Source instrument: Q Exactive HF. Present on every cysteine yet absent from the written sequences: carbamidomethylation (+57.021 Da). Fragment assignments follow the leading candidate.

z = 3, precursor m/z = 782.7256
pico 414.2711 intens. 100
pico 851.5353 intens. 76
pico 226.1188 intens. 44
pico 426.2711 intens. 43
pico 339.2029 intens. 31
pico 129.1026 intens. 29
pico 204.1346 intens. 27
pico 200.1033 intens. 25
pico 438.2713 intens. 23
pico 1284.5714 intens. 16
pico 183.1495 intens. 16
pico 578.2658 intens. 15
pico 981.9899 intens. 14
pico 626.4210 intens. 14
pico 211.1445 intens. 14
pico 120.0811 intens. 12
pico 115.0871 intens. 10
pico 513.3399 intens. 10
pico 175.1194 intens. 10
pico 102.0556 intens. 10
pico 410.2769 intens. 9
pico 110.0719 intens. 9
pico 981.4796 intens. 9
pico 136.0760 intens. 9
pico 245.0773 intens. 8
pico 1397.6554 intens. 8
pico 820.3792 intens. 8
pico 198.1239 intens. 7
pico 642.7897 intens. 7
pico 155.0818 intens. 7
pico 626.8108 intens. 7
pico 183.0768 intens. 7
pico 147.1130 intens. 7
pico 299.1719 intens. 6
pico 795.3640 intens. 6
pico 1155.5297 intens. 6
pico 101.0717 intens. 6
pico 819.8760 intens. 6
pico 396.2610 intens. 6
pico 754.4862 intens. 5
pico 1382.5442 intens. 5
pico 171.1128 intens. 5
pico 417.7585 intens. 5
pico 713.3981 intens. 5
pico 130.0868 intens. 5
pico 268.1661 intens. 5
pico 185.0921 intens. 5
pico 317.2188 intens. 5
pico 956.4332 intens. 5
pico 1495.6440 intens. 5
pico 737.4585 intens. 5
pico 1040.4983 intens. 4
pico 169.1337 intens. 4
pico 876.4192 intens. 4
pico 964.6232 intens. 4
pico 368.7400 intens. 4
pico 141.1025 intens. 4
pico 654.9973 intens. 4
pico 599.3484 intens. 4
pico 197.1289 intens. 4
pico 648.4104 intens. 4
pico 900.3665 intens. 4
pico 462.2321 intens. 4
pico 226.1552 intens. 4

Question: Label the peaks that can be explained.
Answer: 147.1130 is y1 +K | 204.1346 is y2 +G | 317.2188 is y3 +I | 414.2711 is y4 +P | 513.3399 is y5 +V | 626.4210 is y6 +L | 754.4862 is y7 +Q | 851.5353 is y8 +P | 426.2711 is y8²⁺ | 964.6232 is y9 +I | 200.1033 is b2 +AQ | 299.1719 is b3 +V | 599.3484 is b6 +KAT | 713.3981 is b7 +N | 1382.5442 is b12 | 1495.6440 is b13 +I | 129.1026 is y1-H2O | 130.0868 is y1-NH3 | 396.2610 is y4-H2O | 737.4585 is y7-NH3 | 417.7585 is y8-NH3²⁺ | 183.0768 is b2-NH3 | 1040.4983 is b10-H3PO4 | 1155.5297 is b11-H3PO4 | 578.2658 is b11-H3PO4²⁺ | 1284.5714 is b12-H3PO4 | 642.7897 is b12-H3PO4²⁺ | 1397.6554 is b13-H3PO4 | 169.1337 is internal-VP-CO | 171.1128 is internal-IG | 183.1495 is internal-IP-CO | 197.1289 is internal-VP | 198.1239 is internal-PQ-CO | 211.1445 is internal-IP | 226.1188 is internal-PQ | 245.0773 is internal-ED | 268.1661 is internal-PIG | 339.2029 is internal-IPQ | 438.2713 is internal-PQLV | 648.4104 is internal-PQLVPI | 101.0717 is Q immonium | 102.0556 is E immonium

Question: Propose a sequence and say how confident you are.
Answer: {"AQVKATNES[+79.9663]EDEIPQLVPIGK": "98%"}

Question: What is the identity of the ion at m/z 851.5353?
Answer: The signal at m/z 851.5353 corresponds to y8, namely the last 8 residues (PQLVPIGK), charge 1+.